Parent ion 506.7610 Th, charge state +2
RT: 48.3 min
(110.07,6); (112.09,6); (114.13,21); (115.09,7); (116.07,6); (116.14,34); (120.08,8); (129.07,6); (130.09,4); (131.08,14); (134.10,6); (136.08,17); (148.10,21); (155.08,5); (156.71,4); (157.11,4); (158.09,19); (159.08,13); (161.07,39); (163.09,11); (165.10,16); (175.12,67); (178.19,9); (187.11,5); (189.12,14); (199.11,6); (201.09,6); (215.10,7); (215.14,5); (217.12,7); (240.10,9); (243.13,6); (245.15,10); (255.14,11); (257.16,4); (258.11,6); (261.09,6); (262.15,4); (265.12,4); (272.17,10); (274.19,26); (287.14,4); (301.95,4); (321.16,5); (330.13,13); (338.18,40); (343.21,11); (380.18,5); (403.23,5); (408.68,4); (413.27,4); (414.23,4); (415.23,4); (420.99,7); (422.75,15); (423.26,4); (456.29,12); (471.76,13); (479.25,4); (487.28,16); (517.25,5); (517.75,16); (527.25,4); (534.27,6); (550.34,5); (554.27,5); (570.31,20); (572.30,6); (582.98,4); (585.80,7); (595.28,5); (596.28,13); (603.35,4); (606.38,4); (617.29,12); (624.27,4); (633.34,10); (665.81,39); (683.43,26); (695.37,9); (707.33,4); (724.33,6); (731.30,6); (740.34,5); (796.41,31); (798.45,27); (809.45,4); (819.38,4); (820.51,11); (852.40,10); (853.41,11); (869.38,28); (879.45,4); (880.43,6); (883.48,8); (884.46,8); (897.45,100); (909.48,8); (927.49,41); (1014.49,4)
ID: [+28.0313]-STYVMEVR (confidence 0.90)
Calculated mass: 1011.5059 Da; Precursor mass error: +1.5 ppm; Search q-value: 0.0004; Observed mass: 1011.507 Da
Annotated peaks: 897.45 y7, 175.12 y1, 796.41 y6, 274.19 y2, 158.09 y1-NH3, 136.08 imm. Y, 189.12 a2, 633.34 y5, 217.12 b2, 116.07 b1, 199.11 b2-H2O, 112.09 imm. R-NH3, 534.27 y4, 880.43 y7-NH3, 517.25 y4-NH3, 403.23 y3, 380.18 b3, 479.25 b4, 257.16 y2-NH3, 157.11 y1-H2O, 879.45 y7-H2O

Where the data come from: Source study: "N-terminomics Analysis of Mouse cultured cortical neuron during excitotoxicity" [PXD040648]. The biological material was derived from Mus musculus. The study asks which neuronal proteins are proteolytically processed during glutamate-induced excitotoxicity, using N-terminomics (TAILS) on cultured mouse cortical neurons. Untreated neurons and neurons treated with 100 µM glutamate, with or without 20 µM calpeptin, for 30 or 240 min were differentially dimethyl-labelled and combined 1:1, in three biological replicates. These runs appear to be fractions of a calpeptin plus glutamate, 240 min, replicate 3 mix. Conditions of this sample: strain: C57BL/6; material: primary cortical neurons (embryonic, 7 days in vitro); medium: neurobasal medium with B27; extract: N-terminal peptide enrichment (TAILS); fraction: fraction 1. Protease: trypsin. The instrument was LTQ Orbitrap, and the fragmentation method was HCD.